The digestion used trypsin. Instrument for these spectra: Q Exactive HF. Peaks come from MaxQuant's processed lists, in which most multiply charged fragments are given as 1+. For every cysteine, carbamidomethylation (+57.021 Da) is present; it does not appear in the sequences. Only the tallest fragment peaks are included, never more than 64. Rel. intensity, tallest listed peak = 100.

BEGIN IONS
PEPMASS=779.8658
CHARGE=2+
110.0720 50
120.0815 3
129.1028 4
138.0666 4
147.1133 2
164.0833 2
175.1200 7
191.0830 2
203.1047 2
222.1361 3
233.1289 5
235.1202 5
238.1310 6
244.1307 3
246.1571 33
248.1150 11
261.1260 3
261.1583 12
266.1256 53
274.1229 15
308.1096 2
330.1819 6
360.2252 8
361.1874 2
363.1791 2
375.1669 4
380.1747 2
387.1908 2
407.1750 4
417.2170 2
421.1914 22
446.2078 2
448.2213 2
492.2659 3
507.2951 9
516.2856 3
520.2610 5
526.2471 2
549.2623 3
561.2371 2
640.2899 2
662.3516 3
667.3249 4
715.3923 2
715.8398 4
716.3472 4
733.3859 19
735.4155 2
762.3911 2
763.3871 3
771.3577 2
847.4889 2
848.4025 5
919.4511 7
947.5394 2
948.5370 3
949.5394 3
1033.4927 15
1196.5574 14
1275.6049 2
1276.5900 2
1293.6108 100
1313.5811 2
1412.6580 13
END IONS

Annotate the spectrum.
- 175.12: y1 +R
- 246.16: y2 +A
- 361.19: y3 +D
- 448.22: y4 +S
- 549.26: y5 +T
- 662.35: y6 +L
- 733.39: y7 +A
- 919.45: y9 +AD
- 1033.49: y10 +N
- 1196.56: y11 +Y
- 1293.61: y12 +P
- 715.84: y13++ +H
- 266.13: b3 +AGH
- 363.18: b4 +P
- 526.25: b5 +Y
- 640.29: b6 +N
- 1313.58: b13
- 1275.60: y12-H2O
- 1276.59: y12-NH3
- 1412.66: y13-H2O
- 248.12: b3-H2O
- 238.13: a3
- 771.36: prec-NH3++
- 233.13: int PY-CO
- 235.12: int HP
- 261.13: int PY
- 375.17: int PYN
- 446.21: int PYNA
- 110.07: imm(H)
- 716.35: y13++ isotope

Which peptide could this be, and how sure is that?
AGHPYNADALTSDAR
How sure: high, 99%